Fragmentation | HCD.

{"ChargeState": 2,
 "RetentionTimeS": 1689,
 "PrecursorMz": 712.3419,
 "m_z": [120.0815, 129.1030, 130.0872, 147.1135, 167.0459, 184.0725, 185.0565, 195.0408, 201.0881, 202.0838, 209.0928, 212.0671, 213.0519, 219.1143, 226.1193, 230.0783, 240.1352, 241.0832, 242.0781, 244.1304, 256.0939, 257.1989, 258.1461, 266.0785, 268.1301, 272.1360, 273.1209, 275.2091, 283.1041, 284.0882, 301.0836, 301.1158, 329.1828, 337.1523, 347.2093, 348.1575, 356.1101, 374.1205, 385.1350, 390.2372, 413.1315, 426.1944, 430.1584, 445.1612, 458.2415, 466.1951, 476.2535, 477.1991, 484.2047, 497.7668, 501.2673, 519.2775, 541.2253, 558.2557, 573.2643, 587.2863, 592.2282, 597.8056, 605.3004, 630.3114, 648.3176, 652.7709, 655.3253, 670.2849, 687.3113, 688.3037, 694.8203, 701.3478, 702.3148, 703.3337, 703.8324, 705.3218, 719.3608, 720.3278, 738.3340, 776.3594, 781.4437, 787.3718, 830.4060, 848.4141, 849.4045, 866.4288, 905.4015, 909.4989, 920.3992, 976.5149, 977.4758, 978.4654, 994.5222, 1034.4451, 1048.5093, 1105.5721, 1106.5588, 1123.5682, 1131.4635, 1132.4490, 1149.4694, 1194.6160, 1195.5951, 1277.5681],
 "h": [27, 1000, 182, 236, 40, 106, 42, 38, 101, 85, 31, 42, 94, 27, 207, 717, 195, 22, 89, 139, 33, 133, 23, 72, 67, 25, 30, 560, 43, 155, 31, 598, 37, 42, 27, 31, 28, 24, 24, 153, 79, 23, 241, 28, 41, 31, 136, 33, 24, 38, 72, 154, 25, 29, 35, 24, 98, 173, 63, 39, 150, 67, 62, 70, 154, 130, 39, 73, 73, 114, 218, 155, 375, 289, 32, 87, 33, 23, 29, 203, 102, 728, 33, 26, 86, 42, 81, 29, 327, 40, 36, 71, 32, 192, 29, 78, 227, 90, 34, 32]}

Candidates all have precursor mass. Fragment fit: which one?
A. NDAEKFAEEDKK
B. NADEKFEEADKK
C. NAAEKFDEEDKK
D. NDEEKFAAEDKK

Candidate A: NDAEKFAEEDKK. b and y ions with a match: 23 for A, 16 for B, 11 for C and 12 for D.

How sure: secure, 99%
Assignments: 120.0815 -> imm F; 129.1030 -> y1-18; 130.0872 -> y1-17; 147.1135 -> y1; 201.0881 -> int AE; 202.0838 -> a2; 212.0671 -> b2-18; 213.0519 -> b2-17; 219.1143 -> int FA; 230.0783 -> b2; 240.1352 -> int EK-18; 244.1304 -> int DK; 257.1989 -> y2-18; 258.1461 -> int EK; 273.1209 -> a3; 275.2091 -> y2; 283.1041 -> b3-18; 284.0882 -> b3-17; 301.1158 -> b3; 329.1828 -> int AEK; 347.2093 -> int KFA; 348.1575 -> int FAE; 356.1101 -> int EED-18; 374.1205 -> int EED; 390.2372 -> y3; 413.1315 -> b4-17; 430.1584 -> b4; 445.1612 -> int AEED; 476.2535 -> int AEKF; 477.1991 -> int FAEE; 497.7668 -> y8^2; 501.2673 -> y4-18; 519.2775 -> y4; 541.2253 -> b5-17; 558.2557 -> b5; 597.8056 -> y10^2; 630.3114 -> y5-18; 648.3176 -> y5; 655.3253 -> y11^2; 687.3113 -> b6-18; 688.3037 -> b6-17; 701.3478 -> y6-18; 703.3337 -> parent-18^2; 703.8324 -> parent-17^2; 705.3218 -> b6; 719.3608 -> y6; 776.3594 -> b7; 848.4141 -> y7-18; 849.4045 -> y7-17; 866.4288 -> y7; 905.4015 -> b8; 976.5149 -> y8-18; 994.5222 -> y8; 1034.4451 -> b9; 1123.5682 -> y9; 1131.4635 -> b10-18; 1132.4490 -> b10-17; 1149.4694 -> b10; 1194.6160 -> y10; 1277.5681 -> b11